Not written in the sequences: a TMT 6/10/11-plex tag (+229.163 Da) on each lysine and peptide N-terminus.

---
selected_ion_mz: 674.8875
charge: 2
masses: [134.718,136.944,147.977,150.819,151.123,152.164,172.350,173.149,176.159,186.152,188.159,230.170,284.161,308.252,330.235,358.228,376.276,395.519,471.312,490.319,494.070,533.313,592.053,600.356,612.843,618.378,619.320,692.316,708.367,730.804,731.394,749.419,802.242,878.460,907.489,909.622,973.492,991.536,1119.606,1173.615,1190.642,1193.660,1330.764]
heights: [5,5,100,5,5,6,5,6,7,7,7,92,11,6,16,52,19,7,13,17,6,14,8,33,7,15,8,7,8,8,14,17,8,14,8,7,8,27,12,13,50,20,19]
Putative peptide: QLEMQNK
Posterior probability: 99%
Alternatives: none found
Calculated mass: 1347.7586 Da
Share of listed intensity explained: 47%
Bond coverage: 6 of 6
Order not shown by the fragments: none
Matched peaks: 230.170 (cleaved tag), 358.228 (b1), 600.356 (b3), 991.536 (y6), 376.276 (y1), 749.419 (y4), 490.319 (y2), 330.235 (a1), 618.378 (y3), 878.460 (y5), 731.394 (b4), 471.312 (b2), 973.492 (b6)

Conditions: The sample was obtained from Canis lupus familiaris. Sample details: strain: MDCK-II. The sample was digested using trypsin. Data acquired on Orbitrap Fusion Lumos.